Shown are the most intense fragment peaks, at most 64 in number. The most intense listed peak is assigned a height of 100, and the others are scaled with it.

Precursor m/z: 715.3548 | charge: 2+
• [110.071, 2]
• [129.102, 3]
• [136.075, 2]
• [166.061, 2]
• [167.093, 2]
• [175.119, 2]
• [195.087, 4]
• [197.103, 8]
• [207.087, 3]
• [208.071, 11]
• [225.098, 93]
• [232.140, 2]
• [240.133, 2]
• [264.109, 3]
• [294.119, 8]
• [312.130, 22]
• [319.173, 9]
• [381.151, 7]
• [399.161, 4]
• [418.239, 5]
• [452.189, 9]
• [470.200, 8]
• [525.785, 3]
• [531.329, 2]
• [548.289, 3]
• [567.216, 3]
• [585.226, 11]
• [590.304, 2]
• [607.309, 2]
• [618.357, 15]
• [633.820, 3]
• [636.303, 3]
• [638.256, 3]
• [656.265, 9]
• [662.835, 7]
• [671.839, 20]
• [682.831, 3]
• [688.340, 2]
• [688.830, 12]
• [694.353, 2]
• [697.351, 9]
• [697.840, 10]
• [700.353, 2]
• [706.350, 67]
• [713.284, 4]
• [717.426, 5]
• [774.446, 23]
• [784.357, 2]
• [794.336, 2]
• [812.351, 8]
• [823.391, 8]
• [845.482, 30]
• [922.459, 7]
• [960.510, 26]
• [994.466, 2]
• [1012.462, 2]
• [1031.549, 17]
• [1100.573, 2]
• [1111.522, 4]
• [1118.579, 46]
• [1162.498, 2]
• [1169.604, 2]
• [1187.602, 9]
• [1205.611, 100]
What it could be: {"SHSSADAGVSLVSGR": 0.99}
PTMs: none
Monoisotopic mass: 1428.6957 Da
Neutral mass: 1428.695 Da
Order taken from the database: none
Peaks accounted for:
• [110.071, 2] imm. H
• [129.102, 3] n/a
• [136.075, 2] n/a
• [166.061, 2] n/a
• [167.093, 2] n/a
• [175.119, 2] y1
• [195.087, 4] n/a
• [197.103, 8] a2
• [207.087, 3] b2-H2O
• [208.071, 11] n/a
• [225.098, 93] b2
• [232.140, 2] y2
• [240.133, 2] n/a
• [264.109, 3] n/a
• [294.119, 8] b3-H2O
• [312.130, 22] b3
• [319.173, 9] y3
• [381.151, 7] b4-H2O
• [399.161, 4] b4
• [418.239, 5] y4
• [452.189, 9] b5-H2O
• [470.200, 8] b5
• [525.785, 3] n/a
• [531.329, 2] y5
• [548.289, 3] n/a
• [567.216, 3] b6-H2O
• [585.226, 11] b6
• [590.304, 2] n/a
• [607.309, 2] n/a
• [618.357, 15] y6
• [633.820, 3] n/a
• [636.303, 3] n/a
• [638.256, 3] b7-H2O
• [656.265, 9] b7
• [662.835, 7] y14-H2O++
• [671.839, 20] y14++
• [682.831, 3] n/a
• [688.340, 2] n/a
• [688.830, 12] n/a
• [694.353, 2] n/a
• [697.351, 9] n/a
• [697.840, 10] n/a
• [700.353, 2] n/a
• [706.350, 67] p-H2O++
• [713.284, 4] b8
• [717.426, 5] y7
• [774.446, 23] y8
• [784.357, 2] a9
• [794.336, 2] b9-H2O
• [812.351, 8] b9
• [823.391, 8] n/a
• [845.482, 30] y9
• [922.459, 7] n/a
• [960.510, 26] y10
• [994.466, 2] b11-H2O
• [1012.462, 2] b11
• [1031.549, 17] y11
• [1100.573, 2] y12-H2O
• [1111.522, 4] n/a
• [1118.579, 46] y12
• [1162.498, 2] n/a
• [1169.604, 2] n/a
• [1187.602, 9] y13-H2O
• [1205.611, 100] y13

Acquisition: Sample conditions: run type: standard. Peptide fragmentation: HCD. The sample consists of synthetic peptides.